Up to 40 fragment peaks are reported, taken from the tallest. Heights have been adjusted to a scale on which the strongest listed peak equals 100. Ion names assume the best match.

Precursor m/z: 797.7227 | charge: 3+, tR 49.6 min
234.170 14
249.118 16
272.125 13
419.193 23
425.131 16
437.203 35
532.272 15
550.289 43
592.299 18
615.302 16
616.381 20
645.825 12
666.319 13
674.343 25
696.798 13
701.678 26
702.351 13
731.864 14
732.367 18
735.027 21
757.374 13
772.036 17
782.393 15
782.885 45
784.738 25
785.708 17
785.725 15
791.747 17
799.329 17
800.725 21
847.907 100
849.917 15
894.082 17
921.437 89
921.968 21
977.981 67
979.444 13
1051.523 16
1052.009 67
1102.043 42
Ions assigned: 272.125 -> b_3-18, 419.193 -> b_4-18, 437.203 -> b_4, 532.272 -> b_5-18, 550.289 -> b_5, 616.381 -> y_5, 674.343 -> y_12(2+), 731.864 -> y_13(2+), 732.367 -> y_13(2+) 13C, 735.027 -> y_19(3+), 782.393 -> y_14(2+), 847.907 -> y_15(2+), 921.437 -> y_16(2+), 977.981 -> y_17(2+), 979.444 -> b_18-18(2+), 1051.523 -> y_18(2+), 1102.043 -> y_19(2+)
Shortlist:
* STTFIFMTDGQDTDSKEALKR - 99%
Chemical formula: C102H163N27O37S
Cleavages seen: 9 of 20
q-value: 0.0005

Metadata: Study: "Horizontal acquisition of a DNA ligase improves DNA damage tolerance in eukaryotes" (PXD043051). The sample was obtained from Adineta vaga. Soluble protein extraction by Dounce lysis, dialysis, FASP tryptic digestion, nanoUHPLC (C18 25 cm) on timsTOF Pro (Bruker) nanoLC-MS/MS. Recorded for this sample: material: whole animal soluble protein extract. Peptides were produced with trypsin as the protease. Source instrument: timsTOF Pro.